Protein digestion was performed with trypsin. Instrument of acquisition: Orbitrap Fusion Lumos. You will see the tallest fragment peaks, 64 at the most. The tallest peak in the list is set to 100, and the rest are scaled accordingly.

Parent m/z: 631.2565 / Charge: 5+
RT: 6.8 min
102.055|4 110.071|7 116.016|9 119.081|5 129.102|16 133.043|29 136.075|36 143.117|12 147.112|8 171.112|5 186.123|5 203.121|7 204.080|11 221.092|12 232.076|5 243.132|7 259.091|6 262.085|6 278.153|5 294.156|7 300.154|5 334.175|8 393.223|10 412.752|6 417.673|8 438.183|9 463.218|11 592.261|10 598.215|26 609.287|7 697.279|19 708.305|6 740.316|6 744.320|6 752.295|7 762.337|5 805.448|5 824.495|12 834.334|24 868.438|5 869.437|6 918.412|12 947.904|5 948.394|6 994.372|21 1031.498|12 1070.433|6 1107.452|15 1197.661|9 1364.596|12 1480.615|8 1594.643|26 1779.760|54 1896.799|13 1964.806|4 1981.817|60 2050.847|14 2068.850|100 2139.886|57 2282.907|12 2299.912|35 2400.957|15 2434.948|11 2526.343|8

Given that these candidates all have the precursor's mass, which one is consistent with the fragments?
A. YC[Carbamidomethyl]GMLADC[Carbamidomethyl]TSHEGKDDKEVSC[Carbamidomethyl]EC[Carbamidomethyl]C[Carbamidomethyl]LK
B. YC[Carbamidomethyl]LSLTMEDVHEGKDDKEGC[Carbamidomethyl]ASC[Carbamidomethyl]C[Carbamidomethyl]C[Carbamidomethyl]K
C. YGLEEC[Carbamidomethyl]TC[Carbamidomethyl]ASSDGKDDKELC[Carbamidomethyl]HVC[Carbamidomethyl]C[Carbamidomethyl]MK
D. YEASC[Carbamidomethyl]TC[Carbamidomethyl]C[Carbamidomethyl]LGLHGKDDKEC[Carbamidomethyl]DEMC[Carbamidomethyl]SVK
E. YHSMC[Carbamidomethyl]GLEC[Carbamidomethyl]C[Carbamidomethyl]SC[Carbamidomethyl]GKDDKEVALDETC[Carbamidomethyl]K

Option C. Count of matched b and y ions: 1 for A, 1 for B, 25 for C, 1 for D and 2 for E.

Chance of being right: 99%
Explained peaks:
* 147.112 = y1
* 278.153 = y2
* 438.183 = y3
* 598.215 = y4
* 697.279 = y5
* 834.334 = y6
* 417.673 = y6++
* 994.372 = y7
* 1107.452 = y8
* 1364.596 = y10
* 740.316 = y11++
* 1594.643 = y12
* 1779.760 = y14
* 947.904 = y15++
* 1981.817 = y16
* 2068.850 = y17
* 2139.886 = y18
* 1070.433 = y18++
* 2299.912 = y19
* 2400.957 = y20
* 221.092 = b2
* 334.175 = b3
* 463.218 = b4
* 592.261 = b5
* 752.295 = b6
* 129.102 = y1-H2O
* 1964.806 = y16-NH3
* 2050.847 = y17-H2O
* 2282.907 = y19-NH3
* 143.117 = internal-GL-CO
* 171.112 = internal-GL
* 186.123 = internal-GK
* 204.080 = internal-C[Carbamidomethyl]A-CO
* 232.076 = internal-C[Carbamidomethyl]A
* 243.132 = internal-LE
* 259.091 = internal-EE
* 262.085 = internal-C[Carbamidomethyl]T
* 300.154 = internal-GLE
* 102.055 = immonium E
* 110.071 = immonium H
* 133.043 = immonium C(cam)
* 136.075 = immonium Y